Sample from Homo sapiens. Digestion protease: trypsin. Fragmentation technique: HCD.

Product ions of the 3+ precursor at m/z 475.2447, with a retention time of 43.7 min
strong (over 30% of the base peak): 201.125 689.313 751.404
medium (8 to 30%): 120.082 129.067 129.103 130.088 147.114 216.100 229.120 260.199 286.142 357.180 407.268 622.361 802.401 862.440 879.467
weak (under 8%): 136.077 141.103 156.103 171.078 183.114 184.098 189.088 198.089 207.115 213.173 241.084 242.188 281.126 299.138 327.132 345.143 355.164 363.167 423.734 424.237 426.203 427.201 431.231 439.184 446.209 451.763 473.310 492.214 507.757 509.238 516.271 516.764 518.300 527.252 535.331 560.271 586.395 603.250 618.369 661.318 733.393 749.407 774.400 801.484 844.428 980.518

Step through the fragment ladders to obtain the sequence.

With a charge of 3+, the precursor at m/z 475.2447 amounts to 1422.712 Da as a neutral molecule.

The y-ion series, read from the C-terminus, with a start of 19.018 (water plus a proton):
y1 147.114: +128.096 = K
y2 260.199: +113.085 = L/I
y3 407.268: +147.069 = F
y4 535.331: +128.063 = Q
y5 622.361: +87.030 = S
y6 751.404: +129.043 = E
y7 879.467: +128.063 = Q
y8 980.518: +101.051 = T
Interval from the last y ion to the full peptide (MH+): 443.20 = unidentified residues

Beginning at a proton (1.007), read the b ions from the N-terminus:
b2 229.120: +228.113 = possibly D + L/I, or E + V, or M + P
b3 286.142: +57.022 = G
b4 357.180: +71.038 = A

Joining the ladders at b 357.180 and y 980.518: 87.03 = S

Combined: (228.113 Da)GASTQESQFLK. These steps give only the mass of each gap. Any L could be I.

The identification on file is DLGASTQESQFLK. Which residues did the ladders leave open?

Gap 228.113 -> DL (228.111)
The peptide's calculated mass is 1422.699 Da.

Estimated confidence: confident
Annotated peaks: 147.114 -> y1, 260.199 -> y2, 407.268 -> y3, 535.331 -> y4, 622.361 -> y5, 751.404 -> y6, 879.467 -> y7, 980.518 -> y8, 229.120 -> b2, 286.142 -> b3, 357.180 -> b4, 129.103 -> y1-H2O, 130.088 -> y1-NH3, 242.188 -> y2-H2O, 518.300 -> y4-NH3, 733.393 -> y6-H2O, 862.440 -> y7-NH3, 431.231 -> y7-H2O++, 426.203 -> b5-H2O, 527.252 -> b6-H2O, 201.125 -> a2, 129.067 -> int(GA), 171.078 -> int(ST-H2O), 189.088 -> int(ST), 198.089 -> int(SQ-H2O), 216.100 -> int(SQ), 327.132 -> int(QES-H2O), 345.143 -> int(QES), 363.167 -> int(SQF), 492.214 -> int(ESQF), 120.082 -> Imm-F